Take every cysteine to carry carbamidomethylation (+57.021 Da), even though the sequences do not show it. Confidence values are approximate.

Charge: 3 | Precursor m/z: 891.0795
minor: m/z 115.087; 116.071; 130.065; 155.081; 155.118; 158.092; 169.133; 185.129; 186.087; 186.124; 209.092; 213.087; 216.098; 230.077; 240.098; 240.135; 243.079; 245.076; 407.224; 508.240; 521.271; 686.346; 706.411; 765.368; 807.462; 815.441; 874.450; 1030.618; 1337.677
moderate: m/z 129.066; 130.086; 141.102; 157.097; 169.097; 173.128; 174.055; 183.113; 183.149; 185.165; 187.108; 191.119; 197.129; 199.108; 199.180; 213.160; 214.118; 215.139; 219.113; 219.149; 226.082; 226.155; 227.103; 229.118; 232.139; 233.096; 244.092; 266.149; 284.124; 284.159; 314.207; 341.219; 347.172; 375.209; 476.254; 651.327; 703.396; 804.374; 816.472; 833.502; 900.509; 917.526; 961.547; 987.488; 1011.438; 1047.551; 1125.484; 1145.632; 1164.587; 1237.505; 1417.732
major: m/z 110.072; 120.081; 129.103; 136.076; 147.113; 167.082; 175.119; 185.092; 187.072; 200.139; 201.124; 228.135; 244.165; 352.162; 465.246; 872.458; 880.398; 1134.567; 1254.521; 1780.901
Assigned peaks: [(147.113, "y(1) +K"), (244.165, "y(2) +P"), (375.209, "y(3) +M"), (476.254, "y(4) +T"), (815.441, "y(7) +PEI"), (872.458, "y(8) +G"), (987.488, "y(9) +N[Deamidated]"), (1134.567, "y(10) +F"), (352.162, "b(3) +DVH"), (465.246, "b(4) +I"), (651.327, "b(5) +W"), (765.368, "b(6) +N"), (880.398, "b(7) +D"), (1011.438, "b(8) +M"), (1125.484, "b(9) +N"), (1254.521, "b(10) +E"), (129.103, "y(1)-H2O"), (130.086, "y(1)-NH3"), (226.155, "y(2)-H2O"), (1237.505, "b(10)-NH3"), (187.108, "a(2)"), (266.149, "int. PSV-H2O"), (284.124, "int. GPE"), (284.159, "int. PSV"), (110.072, "imm(H)"), (120.081, "imm(F)")]
First choice: DVHIWNDMNEPSVFN[Deamidated]GPEITMPK
Conf.: strong, 95%
Modifications: deamidation on N15
Precursor mass error: +2.7 ppm
Explained intensity: 43%
Cleavages seen: 16 of 22
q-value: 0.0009
Precursor neutral mass: 2670.217 Da
Residues whose order the peaks leave open: D1-H3, P11-V13, P17-I19

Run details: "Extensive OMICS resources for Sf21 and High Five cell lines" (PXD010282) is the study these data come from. Species in the dataset: Spodoptera frugiperda and Trichoplusia ni. Sample details: strain: Sf21; material: cells; extract: tryptic peptides, high pH reversed-phase prefractionated; method: MaxQuant Andromeda peak list, HCD FTMS. Protease used: trypsin. Where isotope peaks gave a fragment's charge, it was converted to its singly charged m/z.